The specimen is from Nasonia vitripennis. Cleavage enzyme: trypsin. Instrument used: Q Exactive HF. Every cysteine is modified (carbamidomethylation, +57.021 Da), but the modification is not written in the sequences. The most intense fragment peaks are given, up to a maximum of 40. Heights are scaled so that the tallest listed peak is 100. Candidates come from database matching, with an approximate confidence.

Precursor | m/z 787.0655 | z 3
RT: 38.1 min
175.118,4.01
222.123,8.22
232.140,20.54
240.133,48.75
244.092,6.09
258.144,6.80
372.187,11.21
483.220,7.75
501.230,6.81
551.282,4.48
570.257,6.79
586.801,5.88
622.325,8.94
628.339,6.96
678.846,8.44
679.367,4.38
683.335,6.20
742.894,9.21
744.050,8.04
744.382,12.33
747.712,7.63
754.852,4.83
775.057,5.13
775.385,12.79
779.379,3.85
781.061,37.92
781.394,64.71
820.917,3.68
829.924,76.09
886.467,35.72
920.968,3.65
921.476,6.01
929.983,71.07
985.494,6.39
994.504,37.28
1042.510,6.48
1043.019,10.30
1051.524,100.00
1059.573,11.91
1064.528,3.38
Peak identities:
  1051.524 y20++
  829.924 y16++
  929.983 y18++
  781.394 p-NH3+++
  240.133 b2-H2O
  781.061 p-H2O+++
  994.504 y19++
  886.467 y17++
  232.140 y2
  744.382 y21+++ isotope
  372.187 b3
  1043.019 y20-NH3++
  742.894 y14++
  622.325 y12++
  744.050 y21+++
  483.220 b4-H2O
  628.339 y6
  501.230 b4
  258.144 b2
  1042.510 y20-H2O++
  985.494 y19-H2O++
  683.335 b6-H2O
  244.092 NE internal
  921.476 y18-NH3++
  586.801 y11++
  551.282 y10++
  175.118 y1
  820.917 y16-H2O++
  1064.528 b20++
Ranking:
1) EKNESLSSQLAASTERPAVEGR (0.99)
Modified residues: none
Formula: C96H163N31O38
Error: -1.2 ppm
Matched intensity: 89%
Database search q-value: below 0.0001
Precursor neutral mass: 2358.175 Da